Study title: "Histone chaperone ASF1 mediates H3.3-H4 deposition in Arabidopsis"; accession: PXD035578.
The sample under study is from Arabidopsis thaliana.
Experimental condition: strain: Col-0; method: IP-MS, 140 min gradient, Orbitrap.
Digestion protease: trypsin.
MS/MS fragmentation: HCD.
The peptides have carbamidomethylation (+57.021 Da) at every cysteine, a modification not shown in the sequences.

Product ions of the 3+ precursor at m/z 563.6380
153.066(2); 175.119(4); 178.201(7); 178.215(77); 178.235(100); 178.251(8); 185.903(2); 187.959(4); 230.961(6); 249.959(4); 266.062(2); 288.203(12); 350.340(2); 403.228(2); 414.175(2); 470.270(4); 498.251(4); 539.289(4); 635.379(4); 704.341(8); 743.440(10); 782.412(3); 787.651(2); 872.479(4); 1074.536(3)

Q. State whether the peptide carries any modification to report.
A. Yes - oxidation on M6.

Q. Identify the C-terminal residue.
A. Arginine, written R.

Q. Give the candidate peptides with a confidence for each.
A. RAEISM[+15.9949]LEGAVLDIR [0.99]

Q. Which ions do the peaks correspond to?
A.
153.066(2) n/a; 175.119(4) y1+; 178.201(7) n/a; 178.215(77) n/a; 178.235(100) n/a; 178.251(8) n/a; 185.903(2) n/a; 187.959(4) n/a; 230.961(6) n/a; 249.959(4) n/a; 266.062(2) n/a; 288.203(12) y2+; 350.340(2) n/a; 403.228(2) y3+; 414.175(2) n/a; 470.270(4) b4+; 498.251(4) n/a; 539.289(4) b5-H2O+; 635.379(4) n/a; 704.341(8) b6+; 743.440(10) y7+; 782.412(3) n/a; 787.651(2) n/a; 872.479(4) y8+; 1074.536(3) b10+